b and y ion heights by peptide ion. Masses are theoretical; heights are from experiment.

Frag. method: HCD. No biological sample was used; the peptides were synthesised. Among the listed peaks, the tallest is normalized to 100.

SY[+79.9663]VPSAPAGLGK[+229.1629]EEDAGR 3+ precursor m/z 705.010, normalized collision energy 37
175.12 8 y1
232.14 2 y2
303.18 24 y3
331.07 100 b2
418.20 3 y4
430.14 17 b3
545.79 6 y8++
547.25 2 y5
602.33 1 y9++
630.84 8 y10++
666.36 7 y11++
676.29 1 y6
685.26 1 b6
714.89 62 y12++
750.40 14 y13++
793.92 15 y14++
842.45 70 y15++
891.98 3 y16++
1090.57 3 y8
1203.65 2 y9
1260.67 1 y10
1428.76 2 y12

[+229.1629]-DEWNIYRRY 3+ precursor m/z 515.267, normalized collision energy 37
182.08 4 y1
247.65 4 y3++
338.18 11 y2
345.20 37 b1
385.72 3 y5++
442.74 5 y6++
474.24 100 b2
494.28 4 y3
535.78 28 y7++
600.30 49 y8++
603.81 12 b7++
657.35 4 y4
660.32 46 b3
774.36 61 b4
887.45 6 b5

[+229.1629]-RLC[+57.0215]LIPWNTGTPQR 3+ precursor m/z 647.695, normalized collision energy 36
175.12 32 y1
193.64 2 b1++
303.18 3 y2
330.20 20 b3++
386.74 42 b4++
400.23 14 y3
443.28 61 b5++
491.81 33 b6++
499.36 3 b2
501.28 4 y4
528.76 13 y9++
558.30 23 y5
584.85 11 b7++
641.87 15 b8++
659.35 30 y6
692.39 7 b9++
720.90 5 b10++
771.43 8 b11++
772.47 31 b4
773.39 58 y7
883.98 7 b13++
885.55 47 b5
959.47 30 y8
1056.52 100 y9
1168.69 4 b7
1282.73 3 b8

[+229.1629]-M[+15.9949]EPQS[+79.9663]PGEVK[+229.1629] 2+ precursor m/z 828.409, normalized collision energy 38
376.28 46 y1
377.21 15 b1
379.73 1 y5++
475.34 28 y2
506.25 24 b2
575.79 3 y8++
604.39 9 y3
661.41 8 y4
731.36 5 b4
758.46 100 y5
1150.57 2 y8

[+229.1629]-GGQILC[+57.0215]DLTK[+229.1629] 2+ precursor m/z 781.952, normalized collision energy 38
287.19 18 b1
344.21 22 b2
376.28 66 y1
472.27 100 b3
477.32 42 y2
585.36 71 b4
590.41 82 y3
698.44 42 b5
705.43 21 y4
858.47 12 b6
865.47 36 y5
973.50 74 b7
978.55 31 y6
1086.58 16 b8
1091.63 11 y7
1187.63 11 b9
1219.69 3 y8
1276.71 4 y9

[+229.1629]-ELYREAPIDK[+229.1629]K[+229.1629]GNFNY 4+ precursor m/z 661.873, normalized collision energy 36
182.08 7 y1
296.12 5 y2
359.21 29 b1
396.23 29 b4++
460.76 23 b5++
472.30 38 b2
496.27 15 b6++
551.98 4 y10+++
601.34 7 b8++
635.36 24 b3
658.86 100 b9++
664.89 46 y7++
677.75 4 b11+++
722.40 24 y8++
734.77 4 b13+++
762.76 9 y15+++
821.80 4 b15+++
827.47 38 y10++
837.48 8 b10++
862.99 8 y11++
927.51 7 y12++
1316.70 3 b9

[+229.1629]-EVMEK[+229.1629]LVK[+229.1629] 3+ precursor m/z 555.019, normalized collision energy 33
359.21 63 b1
376.28 81 y1
458.28 43 b2
473.35 71 y4++
475.34 42 y2
538.31 54 b5++
588.43 36 y3
589.32 25 b3
594.86 50 b6++
603.39 64 y6++
644.39 79 b7++
652.92 100 y7++
718.36 26 b4

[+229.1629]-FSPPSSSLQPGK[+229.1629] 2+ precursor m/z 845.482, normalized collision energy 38
376.28 15 y1
377.24 38 b1
433.30 6 y2
464.27 44 b2
530.35 100 y3
561.32 2 b3
565.32 2 y9++
613.85 13 y10++
658.41 8 y4
745.41 3 b5
771.49 4 y5
832.44 4 b6
858.52 5 y6
919.47 8 b7
945.56 3 y7
1032.56 8 b8
1129.64 8 y9
1160.61 10 b9
1226.69 12 y10
1313.73 4 y11

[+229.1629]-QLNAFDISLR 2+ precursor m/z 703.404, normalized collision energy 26
175.12 12 y1
358.23 13 b1
375.24 3 y3
471.31 6 b2
488.32 98 y4
585.36 4 b3
803.46 10 b5
918.49 100 b6
935.49 16 y8
1031.57 13 b7
1048.58 18 y9
1118.60 6 b8
1231.69 5 b9

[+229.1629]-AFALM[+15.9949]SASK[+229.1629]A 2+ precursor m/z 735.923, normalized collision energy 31
301.21 96 b1
447.31 21 y2
448.28 84 b2
519.31 89 b3
534.34 40 y3
605.38 62 y4
632.40 100 b4
691.40 93 b9++
692.41 79 y5
779.43 32 b5
839.45 26 y6
866.46 15 b6
952.53 25 y7
1023.57 26 y8
1024.53 27 b8
1170.64 27 y9

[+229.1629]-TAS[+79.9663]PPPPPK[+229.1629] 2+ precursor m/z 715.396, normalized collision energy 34
331.22 14 b1
334.22 2 y4++
376.28 13 y1
382.75 5 y5++
402.26 15 b2
431.27 8 y6++
473.33 19 y2
569.25 4 b3
570.38 46 y3
667.43 100 y4
764.49 43 y5
861.54 42 y6